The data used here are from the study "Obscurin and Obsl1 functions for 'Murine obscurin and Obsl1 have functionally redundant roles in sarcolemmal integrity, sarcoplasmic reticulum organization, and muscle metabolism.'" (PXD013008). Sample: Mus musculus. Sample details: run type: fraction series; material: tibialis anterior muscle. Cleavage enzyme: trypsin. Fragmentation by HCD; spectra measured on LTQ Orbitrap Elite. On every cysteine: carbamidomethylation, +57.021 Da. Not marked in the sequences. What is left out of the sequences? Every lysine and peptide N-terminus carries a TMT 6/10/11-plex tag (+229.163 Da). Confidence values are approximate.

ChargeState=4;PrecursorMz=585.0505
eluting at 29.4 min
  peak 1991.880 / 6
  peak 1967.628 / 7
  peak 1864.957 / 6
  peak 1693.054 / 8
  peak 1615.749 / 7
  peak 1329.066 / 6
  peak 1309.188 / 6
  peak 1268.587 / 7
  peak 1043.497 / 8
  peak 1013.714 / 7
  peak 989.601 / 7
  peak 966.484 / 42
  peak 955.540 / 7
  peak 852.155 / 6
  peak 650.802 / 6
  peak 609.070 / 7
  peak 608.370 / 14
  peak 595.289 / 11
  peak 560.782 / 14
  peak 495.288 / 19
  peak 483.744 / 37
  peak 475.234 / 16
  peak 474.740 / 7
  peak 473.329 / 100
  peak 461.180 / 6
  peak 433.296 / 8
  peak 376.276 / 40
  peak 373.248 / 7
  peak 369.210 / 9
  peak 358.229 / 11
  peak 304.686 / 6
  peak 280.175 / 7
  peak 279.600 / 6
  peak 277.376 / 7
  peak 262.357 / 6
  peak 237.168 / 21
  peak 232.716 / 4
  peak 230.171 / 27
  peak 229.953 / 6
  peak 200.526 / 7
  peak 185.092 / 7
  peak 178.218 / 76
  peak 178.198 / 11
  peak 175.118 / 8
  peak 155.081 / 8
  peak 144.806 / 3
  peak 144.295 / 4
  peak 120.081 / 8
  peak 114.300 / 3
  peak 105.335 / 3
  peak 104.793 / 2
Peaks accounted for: 376.276 = y1 | 473.329 = y2 | 237.168 = y2(2+) | 358.229 = b1 | 495.288 = b2 | 608.370 = b3 | 304.686 = b3(2+) | 369.210 = b4(2+) | 966.484 = b6 | 483.744 = b6(2+) | 560.782 = b8(2+) | 474.740 = b6-18(2+) | 475.234 = b6-17(2+) | 595.289 = b9-18(2+) | 155.081 = int(PG) | 230.171 = whole tag
What it could be:
* QHLENDPGSNEDADIPK | confident
Molecular formula: C93[13C]8H159N25[15N]2O36; Calculated monoisotopic mass: 2336.1650 Da; Error: +3.4 ppm; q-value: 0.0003; Source protein: Thioredoxin-like protein 1 (Txnl1, Q8CDN6); Precursor neutral mass: 2336.173 Da; Residues the ladder does not order: N5-D6, P7-G8, S9-I15